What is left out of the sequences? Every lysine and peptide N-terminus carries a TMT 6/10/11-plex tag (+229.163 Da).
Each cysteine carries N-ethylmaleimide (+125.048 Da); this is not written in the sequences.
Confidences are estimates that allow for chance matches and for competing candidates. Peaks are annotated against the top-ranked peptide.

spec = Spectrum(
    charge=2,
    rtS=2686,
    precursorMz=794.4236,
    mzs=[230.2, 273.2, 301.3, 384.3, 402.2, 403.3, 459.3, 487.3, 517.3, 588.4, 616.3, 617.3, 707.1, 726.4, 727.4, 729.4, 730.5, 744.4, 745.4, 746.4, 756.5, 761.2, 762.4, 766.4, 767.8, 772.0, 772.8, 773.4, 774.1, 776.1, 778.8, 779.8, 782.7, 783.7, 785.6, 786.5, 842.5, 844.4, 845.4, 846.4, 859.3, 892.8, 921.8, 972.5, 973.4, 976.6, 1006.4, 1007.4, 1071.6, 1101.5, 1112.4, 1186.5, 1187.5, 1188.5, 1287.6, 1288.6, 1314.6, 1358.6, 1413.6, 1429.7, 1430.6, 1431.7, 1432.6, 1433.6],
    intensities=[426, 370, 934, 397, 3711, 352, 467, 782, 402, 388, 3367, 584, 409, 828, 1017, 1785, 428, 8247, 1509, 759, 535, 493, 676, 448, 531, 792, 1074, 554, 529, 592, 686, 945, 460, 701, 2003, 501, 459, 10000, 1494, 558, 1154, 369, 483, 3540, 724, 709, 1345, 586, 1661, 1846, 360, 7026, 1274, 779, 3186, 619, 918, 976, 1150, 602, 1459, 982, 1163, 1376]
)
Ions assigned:
844.4	b5
744.4	y6
1186.5	b8
402.2	y3
972.5	y8
616.3	y5 or b3
1287.6	y10
785.6	p-H2O 2+
1101.5	y9
729.4	b4
1071.6	b7
745.4	y6 isotope
845.4	b5 isotope
1187.5	b8 isotope
859.3	y7
1413.6	b10
727.4	y6-NH3
301.3	b1
1314.6	b9
726.4	y6-H2O
487.3	b2
973.4	y8 isotope
1288.6	y10 isotope
459.3	a2
730.5	b4 isotope
517.3	y4
384.3	y3-H2O
588.4	a3
273.2	a1
403.3	y3 isotope
Possible peptides: {"AWEIDQVDQVR": 0.99}
Modified residues: only the fixed ones; Chemical formula: C67[13C]4H111N18[15N]O22; Theoretical neutral mass: 1586.8256 Da; Explained intensity: 72%; Bond coverage: 9 of 10; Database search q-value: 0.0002; Order taken from the database: Q6-V7

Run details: Species of origin: Mus musculus. Proteins were cut into peptides with trypsin. Instrument: LTQ Orbitrap Velos, CID. Fragment m/z values are accurate only to about 0.5.